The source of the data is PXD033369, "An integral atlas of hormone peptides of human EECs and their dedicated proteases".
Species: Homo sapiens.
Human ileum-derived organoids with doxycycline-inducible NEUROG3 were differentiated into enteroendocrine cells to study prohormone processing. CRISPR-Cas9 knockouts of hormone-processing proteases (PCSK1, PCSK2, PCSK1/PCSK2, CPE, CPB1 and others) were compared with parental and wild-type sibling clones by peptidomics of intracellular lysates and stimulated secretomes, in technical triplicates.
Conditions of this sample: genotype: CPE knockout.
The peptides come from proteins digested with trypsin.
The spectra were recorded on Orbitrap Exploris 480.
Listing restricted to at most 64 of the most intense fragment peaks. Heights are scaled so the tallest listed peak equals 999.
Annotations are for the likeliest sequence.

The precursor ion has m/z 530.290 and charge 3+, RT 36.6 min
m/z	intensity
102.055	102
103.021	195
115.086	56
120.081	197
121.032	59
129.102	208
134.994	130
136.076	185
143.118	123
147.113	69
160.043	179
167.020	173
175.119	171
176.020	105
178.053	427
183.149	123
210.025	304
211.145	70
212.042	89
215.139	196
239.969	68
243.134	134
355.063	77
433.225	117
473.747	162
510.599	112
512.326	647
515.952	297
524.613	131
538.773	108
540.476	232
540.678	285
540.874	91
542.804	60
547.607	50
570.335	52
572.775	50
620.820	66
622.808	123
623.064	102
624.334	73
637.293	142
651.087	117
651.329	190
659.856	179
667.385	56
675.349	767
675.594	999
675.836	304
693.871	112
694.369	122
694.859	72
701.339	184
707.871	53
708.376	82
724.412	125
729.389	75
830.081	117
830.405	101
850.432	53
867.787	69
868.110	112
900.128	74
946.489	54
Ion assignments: 175.119 is y1, 570.335 is y5, 667.385 is y6, 724.412 is y7, 542.804 is y10(2+), 624.334 is y11(2+), 659.856 is y12(2+), 433.225 is b7(2+), 538.773 is b10(2+), 651.329 is b12(2+), 707.871 is b13(2+), 729.389 is y13-NH3(2+), 524.613 is precursor-NH3(3+), 120.081 is imm. F, 136.076 is imm. Y, 708.376 is b13(2+) M+1
Peptide matches:
1) (+43.01)-ARAYGFRGPGPQLR, probability 65%
2) none of these, probability 35%